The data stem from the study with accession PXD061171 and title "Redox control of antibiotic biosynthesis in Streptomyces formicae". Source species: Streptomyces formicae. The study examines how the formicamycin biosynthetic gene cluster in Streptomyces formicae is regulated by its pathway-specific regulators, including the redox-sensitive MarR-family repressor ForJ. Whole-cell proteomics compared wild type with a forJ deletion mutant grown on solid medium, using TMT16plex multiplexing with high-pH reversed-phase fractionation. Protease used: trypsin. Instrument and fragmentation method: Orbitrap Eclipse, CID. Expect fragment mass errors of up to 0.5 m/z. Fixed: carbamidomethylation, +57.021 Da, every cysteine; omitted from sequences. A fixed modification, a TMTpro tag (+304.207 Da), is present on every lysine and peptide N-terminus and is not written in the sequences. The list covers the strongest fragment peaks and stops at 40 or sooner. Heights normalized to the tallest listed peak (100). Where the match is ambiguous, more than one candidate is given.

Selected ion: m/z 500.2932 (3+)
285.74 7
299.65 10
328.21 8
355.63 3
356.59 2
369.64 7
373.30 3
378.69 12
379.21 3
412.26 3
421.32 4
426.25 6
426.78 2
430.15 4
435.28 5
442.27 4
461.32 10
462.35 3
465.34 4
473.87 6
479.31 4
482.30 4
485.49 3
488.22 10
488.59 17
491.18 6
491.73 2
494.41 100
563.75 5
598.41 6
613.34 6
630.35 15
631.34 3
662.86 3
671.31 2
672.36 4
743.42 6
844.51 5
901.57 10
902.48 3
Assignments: parent-18(3+) = 494.41; y5 = 630.35; b5(2+) = 378.69; b2 = 461.32; b3(2+) = 299.65; y8 = 901.57; b4(2+) = 328.21; b3 = 598.41; y6 = 743.42; b6(2+) = 435.28; y7 = 844.51; y5+i = 631.34; y8+i = 902.48; y3 = 373.30; b10(2+) = 662.86; b2+i = 462.35
Best candidate: VGHGTIQEVVR
Estimated confidence: 99%
Modifications: only the fixed ones
Theoretical neutral mass: 1497.8588 Da
Mass error: -0.7 ppm
Matched intensity: 63%
Bond coverage: 7 of 10
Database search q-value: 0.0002